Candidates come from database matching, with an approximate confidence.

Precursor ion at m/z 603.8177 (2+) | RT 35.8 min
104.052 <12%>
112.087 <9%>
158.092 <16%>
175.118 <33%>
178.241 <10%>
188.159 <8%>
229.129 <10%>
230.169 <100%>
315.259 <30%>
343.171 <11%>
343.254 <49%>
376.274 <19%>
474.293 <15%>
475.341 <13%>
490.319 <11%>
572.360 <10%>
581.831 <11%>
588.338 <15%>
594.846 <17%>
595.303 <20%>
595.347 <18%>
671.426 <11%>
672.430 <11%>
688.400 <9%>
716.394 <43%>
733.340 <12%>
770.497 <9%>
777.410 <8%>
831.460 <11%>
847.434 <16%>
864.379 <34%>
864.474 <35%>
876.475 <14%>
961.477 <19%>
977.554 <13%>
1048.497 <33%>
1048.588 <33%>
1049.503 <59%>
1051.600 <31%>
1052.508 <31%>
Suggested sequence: (+229.16)-LMNQMNAR
Confidence: confident, 99%
Close rivals: -
PTMs: a TMT 6/10/11-plex tag on the N-terminus | Formula: C46[13C]4H88N15[15N]O14S2 | Theoretical neutral mass: 1205.6212 Da | Precursor error: -0.3 ppm | Intensity explained: 52% | Bond coverage: 7 of 7 | Protein match: Hydroxysteroid dehydrogenase-like protein 2 (HSDL2, A0ABI7WWQ2)
Fragment annotation: intact tag = 230.169, b(1) = 343.254, b(4) = 716.394, y(7) = 864.379, y(1) = 175.118, a(1) = 315.259, precursor-NH3++ = 595.303, b(6) = 961.477, b(5) = 847.434, y(1)-NH3 = 158.092, b(2) = 474.293, b(3) = 588.338, Imm-M = 104.052, y(6) = 733.340, y(3)-NH3 = 343.171, y(2)-NH3 = 229.129, Imm-R-NH3 = 112.087, a(4) = 688.400

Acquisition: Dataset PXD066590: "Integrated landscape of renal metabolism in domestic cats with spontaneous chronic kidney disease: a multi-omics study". Origin (species): Felis catus. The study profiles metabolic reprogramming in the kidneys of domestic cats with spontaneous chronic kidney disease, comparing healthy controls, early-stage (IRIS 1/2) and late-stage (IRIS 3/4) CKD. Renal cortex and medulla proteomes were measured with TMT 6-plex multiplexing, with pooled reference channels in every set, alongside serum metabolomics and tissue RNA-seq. Experimental condition: material: kidney cortex. The sample was digested using trypsin. Data were collected on Orbitrap Fusion Lumos.